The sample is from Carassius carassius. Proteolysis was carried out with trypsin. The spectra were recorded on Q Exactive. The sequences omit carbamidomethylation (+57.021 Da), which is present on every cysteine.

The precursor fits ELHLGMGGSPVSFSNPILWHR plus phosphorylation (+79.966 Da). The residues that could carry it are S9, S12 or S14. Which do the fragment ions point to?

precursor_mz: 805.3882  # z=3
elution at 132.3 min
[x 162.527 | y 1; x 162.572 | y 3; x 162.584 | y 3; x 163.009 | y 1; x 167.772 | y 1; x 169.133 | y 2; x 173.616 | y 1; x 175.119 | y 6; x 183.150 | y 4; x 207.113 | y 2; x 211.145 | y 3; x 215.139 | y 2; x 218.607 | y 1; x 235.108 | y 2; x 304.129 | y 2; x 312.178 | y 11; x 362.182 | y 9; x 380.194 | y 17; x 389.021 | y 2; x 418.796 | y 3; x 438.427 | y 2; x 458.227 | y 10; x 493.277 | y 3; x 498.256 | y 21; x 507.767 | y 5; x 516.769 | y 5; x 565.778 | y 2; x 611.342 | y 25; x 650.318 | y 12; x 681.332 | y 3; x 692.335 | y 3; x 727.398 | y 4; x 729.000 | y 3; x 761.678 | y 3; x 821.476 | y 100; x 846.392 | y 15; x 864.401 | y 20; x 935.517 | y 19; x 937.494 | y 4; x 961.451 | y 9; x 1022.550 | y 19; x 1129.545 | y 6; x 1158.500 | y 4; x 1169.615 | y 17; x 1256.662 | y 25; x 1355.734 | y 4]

Placement on S9 fits b(11) at 1158.500, y(10) at 1256.662 and y(11) at 1355.734; placement on S12 does not. Localization to S9 is in line with y(8) at 1022.550, y(9) at 1169.615 and y(10) at 1256.662; localization to S14 is not. The modification is on S9: ELHLGMGGS(+79.97)PVSFSNPILWHR.

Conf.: confident
Peak labels:
175.119,y(1)
183.150,PI-CO internal
207.113,SF-CO internal
211.145,PI internal
215.139,a(2)
235.108,SF internal
312.178,y(2)
362.182,b(3)-H2O
380.194,b(3)
493.277,b(4)
498.256,y(3)
611.342,y(4)
681.332,b(6)
821.476,y(6)
864.401,b(9)-H3PO4
935.517,y(7)
961.451,y(17) 2+
1022.550,y(8)
1158.500,b(11)
1169.615,y(9)
1256.662,y(10)
1355.734,y(11)